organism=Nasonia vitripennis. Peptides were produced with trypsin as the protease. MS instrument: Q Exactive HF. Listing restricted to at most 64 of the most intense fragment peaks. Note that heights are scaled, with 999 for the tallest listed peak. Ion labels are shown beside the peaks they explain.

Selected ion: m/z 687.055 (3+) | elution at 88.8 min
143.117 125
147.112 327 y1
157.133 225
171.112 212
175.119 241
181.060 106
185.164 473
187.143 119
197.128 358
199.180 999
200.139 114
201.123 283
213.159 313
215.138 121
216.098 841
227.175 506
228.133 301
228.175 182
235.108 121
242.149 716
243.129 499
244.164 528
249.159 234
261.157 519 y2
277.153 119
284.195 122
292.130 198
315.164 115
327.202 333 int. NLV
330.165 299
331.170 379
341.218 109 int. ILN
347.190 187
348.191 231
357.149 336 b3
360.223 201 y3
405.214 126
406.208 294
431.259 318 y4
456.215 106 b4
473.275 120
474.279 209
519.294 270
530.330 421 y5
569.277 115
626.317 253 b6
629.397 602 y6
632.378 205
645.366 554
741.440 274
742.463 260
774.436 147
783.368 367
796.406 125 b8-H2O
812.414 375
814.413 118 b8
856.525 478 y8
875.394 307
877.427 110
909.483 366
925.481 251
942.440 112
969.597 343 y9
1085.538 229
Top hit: NNQVAVSTYILNLVVAVNK, 99%
Modified residues: none
Molecular formula: C92H155N25O28
Intensity explained: 25%
From protein: Phospholipase A-2-activating protein (100122476, A0A7M7G7F3)
Protein's organism: Nasonia vitripennis
Observed mass: 2058.143 Da